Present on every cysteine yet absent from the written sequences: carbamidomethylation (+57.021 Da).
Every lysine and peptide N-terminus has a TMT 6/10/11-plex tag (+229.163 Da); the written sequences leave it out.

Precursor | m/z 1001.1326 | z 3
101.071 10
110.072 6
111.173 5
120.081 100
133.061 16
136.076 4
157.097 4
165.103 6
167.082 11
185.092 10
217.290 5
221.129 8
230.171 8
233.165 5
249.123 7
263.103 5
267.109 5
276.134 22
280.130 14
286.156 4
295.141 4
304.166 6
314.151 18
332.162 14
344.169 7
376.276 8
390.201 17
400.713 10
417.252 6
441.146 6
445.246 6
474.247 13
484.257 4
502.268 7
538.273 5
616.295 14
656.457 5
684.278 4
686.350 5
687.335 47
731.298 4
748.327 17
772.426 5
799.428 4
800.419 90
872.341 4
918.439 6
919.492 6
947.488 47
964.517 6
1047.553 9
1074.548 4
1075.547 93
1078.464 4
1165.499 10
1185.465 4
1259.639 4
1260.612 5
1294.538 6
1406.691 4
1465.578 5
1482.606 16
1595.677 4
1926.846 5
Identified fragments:
imm. F 120.081
b7+ 1075.547
b5+ 800.419
b6+ 947.488
b4+ 687.335
FQ internal 276.134
PSF-H2O internal 314.151
b1+ 390.201
y6+ 748.327
y1+ 133.061
y13+ 1482.606
y2+ 280.130
b3+ 616.295
PSF internal 332.162
PS-H2O internal 167.082
PS internal 185.092
imm. Q 101.071
y10+ 1165.499
a7+ 1047.553
TF-CO internal 221.129
whole tag 230.171
TF internal 249.123
PSFLG internal 502.268
a6+ 919.492
PSFL internal 445.246
imm. H 110.072
y11+ 1294.538
y8+ 918.439
HE internal 267.109
y17+ 1926.846
y2-NH3+ 263.103
y13-NH3+ 1465.578
a5+ 772.426
PEALFQ internal 686.350
PS-CO internal 157.097
y6-NH3+ 731.298
b10+ 1406.691
y9+ 1078.464
b9+ 1259.639
y14+ 1595.677
Assignment: CPEALFQPSFLGMESCGIHETTFN
ID confidence: very high
Lower-ranked matches: -
Modifications: only the fixed ones; Bonds covered: 16 of 23; Observed mass: 3000.376 Da

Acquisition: Taxonomy: Rattus norvegicus. Sample details: material: adenohypophysis; multiplexed conditions: negative control and GnRH (gonadorelin) treated. Digestion was done with trypsin. MS/MS on Q Exactive HF, fragmentation by HCD.